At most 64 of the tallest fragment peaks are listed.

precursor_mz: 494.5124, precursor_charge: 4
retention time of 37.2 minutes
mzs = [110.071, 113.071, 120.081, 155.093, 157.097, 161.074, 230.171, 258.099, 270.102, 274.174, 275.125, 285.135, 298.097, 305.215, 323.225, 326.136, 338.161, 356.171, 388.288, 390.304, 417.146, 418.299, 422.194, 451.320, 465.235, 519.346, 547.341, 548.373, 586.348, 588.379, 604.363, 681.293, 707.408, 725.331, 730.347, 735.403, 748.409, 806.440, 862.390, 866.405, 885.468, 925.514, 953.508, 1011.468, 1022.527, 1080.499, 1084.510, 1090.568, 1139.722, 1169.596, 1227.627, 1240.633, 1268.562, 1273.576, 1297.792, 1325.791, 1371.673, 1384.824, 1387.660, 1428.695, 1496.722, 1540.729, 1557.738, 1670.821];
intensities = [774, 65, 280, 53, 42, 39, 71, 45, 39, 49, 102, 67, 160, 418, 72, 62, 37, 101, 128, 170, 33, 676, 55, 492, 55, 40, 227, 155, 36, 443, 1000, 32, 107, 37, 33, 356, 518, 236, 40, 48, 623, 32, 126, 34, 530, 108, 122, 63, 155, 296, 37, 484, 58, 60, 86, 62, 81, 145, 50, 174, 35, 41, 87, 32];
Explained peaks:
- y1, 451.32
- y2, 588.38
- y3, 748.41
- y4, 885.47
- y5, 1022.53
- y6, 1169.60
- y7, 1240.63
- y8, 1371.67
- y9, 1428.70
- y10, 1557.74
- b1, 418.30
- b2, 547.34
- b3, 604.36
- b4, 735.40
- b5, 806.44
- b6, 953.51
- b7, 1090.57
- b8, 1227.63
- b9, 1387.66
- b3-H2O, 586.35
- a1, 390.30
- a2, 519.35
- a4, 707.41
- a6, 925.51
- internal HC(cam)-CO, 270.10
- internal HH, 275.13
- internal FH, 285.14
- internal HC(cam), 298.10
- internal AFH, 356.17
- internal FHH, 422.19
- imm. H, 110.07
- imm. F, 120.08
- whole tag, 305.22
Best candidate: (tmtpro)-LEGMAFHHC(cam)HK(tmtpro) 0.99
Elemental formula: C75[13C]14H137N21[15N]4O21S2
Error: -0.4 ppm
Backbone bonds with an ion: 10 of 10
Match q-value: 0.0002
Order not fixed by the main ion series: none

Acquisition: Sample organism: Rattus norvegicus. Conditions of this sample: material: hippocampus; time: young adult (8 weeks old at start); tmt mix: ethanol gavage and water gavage rats; fraction: 10. Protein cleavage by trypsin. Spectra were acquired on Q Exactive HF.